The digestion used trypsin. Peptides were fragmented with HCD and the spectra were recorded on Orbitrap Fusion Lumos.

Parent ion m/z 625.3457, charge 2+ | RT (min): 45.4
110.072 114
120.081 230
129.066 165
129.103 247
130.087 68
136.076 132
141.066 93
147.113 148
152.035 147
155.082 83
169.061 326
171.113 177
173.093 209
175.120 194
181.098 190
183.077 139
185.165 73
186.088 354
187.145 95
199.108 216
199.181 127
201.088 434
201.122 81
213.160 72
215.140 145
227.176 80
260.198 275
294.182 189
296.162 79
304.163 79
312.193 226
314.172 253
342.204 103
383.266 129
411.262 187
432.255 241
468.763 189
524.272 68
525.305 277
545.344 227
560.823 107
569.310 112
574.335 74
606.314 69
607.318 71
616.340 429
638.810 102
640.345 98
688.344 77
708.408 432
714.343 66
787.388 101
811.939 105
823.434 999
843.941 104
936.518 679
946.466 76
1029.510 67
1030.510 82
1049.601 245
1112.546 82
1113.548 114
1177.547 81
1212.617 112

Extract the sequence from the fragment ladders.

A precursor at m/z 625.3457 with charge 2+ means a neutral mass of 1248.677 Da.

Starting from water plus a proton (19.018), the y series reads from the C-terminus:
y1 175.120: +156.102 = R
y2 304.163: +129.043 = E
y3 432.255: +128.092 = K
y4 545.344: +113.089 = L/I
y5 708.408: +163.064 = Y
y6 823.434: +115.026 = D
y7 936.518: +113.084 = L/I
y8 1049.601: +113.083 = L/I
Spacing between the final y ion and MH+: 200.08 = a gap, perhaps A + E

b series, N-terminal residue first, counted from a proton (1.007):
b2 201.088: +200.081 = a gap, perhaps A + E
b3 314.172: +113.084 = L/I

That gives [200.081]LLDYLKER; these steps do not settle the rest. Any L could be I.

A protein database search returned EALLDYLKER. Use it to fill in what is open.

EA accounts for the 200.081 gap (calc. 200.080).
Calculated mass 1248.671 Da; observed 1248.677 Da.

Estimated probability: 99%
Ion assignments:
mz,ion
136.08,immonium Y
173.09,a(2)+
175.12,y(1)+
183.08,b(2)-H2O+
199.18,int LL-CO
201.09,b(2)+
227.18,int LL
296.16,b(3)-H2O+
304.16,y(2)+
314.17,b(3)+
342.20,int LLD
432.26,y(3)+
468.76,y(7)++
524.27,b(5)-H2O+
525.31,y(8)++
545.34,y(4)+
560.82,y(9)++
616.34,parent-H2O++
708.41,y(5)+
823.43,y(6)+
936.52,y(7)+
1049.60,y(8)+